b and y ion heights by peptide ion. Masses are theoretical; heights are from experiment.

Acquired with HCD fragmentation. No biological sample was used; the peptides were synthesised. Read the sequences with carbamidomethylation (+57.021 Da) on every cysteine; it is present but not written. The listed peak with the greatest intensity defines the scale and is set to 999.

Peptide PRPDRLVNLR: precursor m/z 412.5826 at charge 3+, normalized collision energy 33
175.119; 999 y_1
254.161; 250 b_2
288.203; 120 y_2
311.675; 110 b_5^2
385.753; 280 y_6^2
466.241; 240 b_4
474.772; 430 b_8^2
491.793; 989 y_8^2
501.314; 250 y_4
531.314; 70 b_9^2
614.398; 200 y_5

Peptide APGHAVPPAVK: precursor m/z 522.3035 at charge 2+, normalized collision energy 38
147.113; 450 y_1
169.097; 120 b_2
226.119; 40 b_3
246.181; 180 y_2
315.672; 230 b_7^2
317.218; 60 y_3
363.178; 260 b_4
364.198; 40 b_8^2
409.748; 140 y_8^2
414.271; 170 y_4
434.215; 160 b_5
438.259; 40 y_9^2
486.785; 70 y_10^2
511.324; 999 y_5
533.283; 420 b_6
610.392; 120 y_6
630.336; 70 b_7
681.429; 140 y_7
727.389; 60 b_8
798.426; 110 b_9
818.488; 40 y_8
875.510; 70 y_9

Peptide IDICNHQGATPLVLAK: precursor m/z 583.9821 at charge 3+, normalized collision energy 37
147.113; 759 y_1
218.150; 999 y_2
229.118; 789 b_2
320.723; 130 y_6^2
331.234; 899 y_3
342.202; 40 b_3
377.171; 30 b_6^2
430.302; 420 y_4
543.386; 110 y_5
555.753; 10 b_10^2
567.835; 150 y_11^2
604.280; 100 b_11^2
624.857; 50 y_12^2
640.439; 589 y_6
704.872; 170 y_13^2
741.487; 140 y_7
753.335; 60 b_6
761.414; 110 y_14^2
766.898; 20 b_14^2
812.524; 40 y_8
818.927; 160 y_15^2
869.545; 400 y_9
881.393; 20 b_7
938.415; 20 b_8
997.604; 130 y_10
1009.452; 30 b_9
1110.500; 30 b_10
1134.663; 60 y_11
1207.552; 200 b_11
1248.706; 30 y_12
1320.636; 20 b_12
1419.705; 30 b_13

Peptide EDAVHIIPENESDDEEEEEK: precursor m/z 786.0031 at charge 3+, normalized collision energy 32
147.113; 120 y_1
245.077; 100 b_2
276.155; 180 y_2
316.114; 80 b_3
405.198; 160 y_3
415.182; 20 b_4
534.241; 519 y_4
552.241; 619 b_5
624.299; 50 b_11^2
663.283; 240 y_5
665.325; 999 b_6
778.409; 959 b_7
789.800; 160 y_13^2
792.326; 220 y_6
875.462; 20 b_8
907.353; 360 y_7
971.413; 10 y_16^2
1004.505; 150 b_9
1022.380; 450 y_8
1109.412; 659 y_9
1118.548; 90 b_10
1238.454; 110 y_10
1247.590; 20 b_11
1352.497; 110 y_11
1481.540; 30 y_12
1578.593; 20 y_13

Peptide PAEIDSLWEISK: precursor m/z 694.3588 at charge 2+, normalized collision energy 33
147.113; 240 y_1
169.097; 779 b_2
234.145; 410 y_2
298.140; 999 b_3
347.229; 230 y_3
411.224; 220 b_4
476.271; 180 y_4
526.251; 180 b_5
613.283; 70 b_6
662.351; 300 y_5
726.367; 110 b_7
775.435; 70 y_6
862.467; 290 y_7
912.446; 60 b_8
977.494; 480 y_8
1041.489; 110 b_9
1090.578; 310 y_9
1219.620; 380 y_10
1290.658; 330 y_11

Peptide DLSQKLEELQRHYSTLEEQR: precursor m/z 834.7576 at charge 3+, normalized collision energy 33
175.119; 170 y_1
229.118; 350 b_2
303.178; 340 y_2
316.150; 90 b_3
432.220; 90 y_3
444.209; 20 b_4
561.263; 30 y_4
572.304; 20 b_5
581.778; 30 y_9^2
659.829; 90 y_10^2
670.862; 30 b_11^2
674.347; 30 y_5
685.388; 70 b_6
723.858; 110 y_11^2
739.392; 50 b_12^2
775.394; 60 y_6
780.400; 220 y_12^2
814.430; 60 b_7
820.923; 40 b_13^2
844.921; 310 y_13^2
862.427; 160 y_7
864.439; 20 b_14^2
909.442; 589 y_14^2
914.963; 20 b_15^2
943.473; 30 b_8
965.984; 999 y_15^2
1025.490; 110 y_8
1030.032; 549 y_16^2
1036.026; 40 b_17^2
1094.061; 200 y_17^2
1100.548; 30 b_18^2
1137.577; 260 y_18^2
1162.549; 90 y_9

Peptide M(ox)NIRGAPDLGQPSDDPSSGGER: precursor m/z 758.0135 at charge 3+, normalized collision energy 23
175.119; 20 y_1
262.086; 10 b_2
345.164; 30 y_7^2
418.204; 20 y_4
436.208; 60 b_8^2
492.750; 160 b_9^2
505.237; 10 y_5
521.261; 110 b_10^2
531.271; 20 b_4
552.234; 999 y_11^2
585.290; 290 b_11^2
616.263; 20 y_12^2
633.817; 10 b_12^2
659.329; 150 b_6
689.321; 230 y_7
792.360; 30 b_15^2
804.348; 60 y_8
807.356; 30 y_16^2
871.409; 140 b_8
919.375; 60 y_9
984.493; 110 b_9
1006.407; 70 y_10
1041.515; 140 b_10
1103.460; 699 y_11
1169.573; 460 b_11
1288.540; 20 y_13

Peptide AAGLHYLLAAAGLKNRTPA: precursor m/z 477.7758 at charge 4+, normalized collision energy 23
143.081; 90 b_2
187.108; 20 y_2
428.754; 10 y_8^2
455.761; 10 b_9^2
464.272; 20 y_9^2
499.791; 60 y_10^2
532.639; 80 y_15^3
535.309; 110 y_11^2
558.299; 10 y_5
570.333; 20 y_16^3
589.341; 999 y_17^3
591.851; 80 y_12^2
613.020; 480 y_18^3
648.393; 30 y_13^2
726.393; 20 b_7
729.925; 50 y_14^2
839.477; 10 b_8

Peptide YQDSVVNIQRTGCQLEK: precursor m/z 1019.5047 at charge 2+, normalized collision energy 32
147.113; 230 y_1
276.155; 260 y_2
292.129; 679 b_2
389.239; 210 y_3
407.156; 430 b_3
494.188; 310 b_4
517.298; 70 y_4
593.257; 160 b_5
616.824; 40 y_10^2
673.846; 70 y_11^2
677.329; 50 y_5
692.325; 90 b_6
723.380; 150 y_12^2
734.350; 170 y_6
772.914; 100 y_13^2
806.368; 60 b_7
816.430; 689 y_14^2
835.398; 250 y_7
873.944; 330 y_15^2
919.452; 80 b_8
937.973; 200 y_16^2
946.452; 110 b_16^2
991.499; 350 y_8
1119.557; 569 y_9
1203.612; 190 b_10
1232.642; 340 y_10
1304.659; 80 b_11
1346.685; 999 y_11
1361.681; 120 b_12
1445.753; 909 y_12
1521.711; 110 b_13
1544.821; 160 y_13
1631.853; 230 y_14
1649.770; 130 b_14
1746.880; 320 y_15
1762.854; 120 b_15
1891.897; 70 b_16

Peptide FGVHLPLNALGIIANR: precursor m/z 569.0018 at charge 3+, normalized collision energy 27
175.119; 20 y_1
237.145; 30 y_4^2
289.162; 30 y_2
293.687; 20 y_5^2
360.199; 190 y_3
378.740; 20 y_7^2
439.748; 140 b_8^2
473.283; 430 y_4
475.266; 290 b_9^2
531.808; 30 b_10^2
554.309; 80 b_5
560.319; 80 b_11^2
586.367; 140 y_5
616.861; 10 b_12^2
643.389; 999 y_6
756.473; 120 y_7
764.445; 40 b_7
827.510; 30 y_8
878.488; 90 b_8
949.525; 340 b_9
1062.609; 30 b_10
1119.631; 140 b_11
1232.715; 20 b_12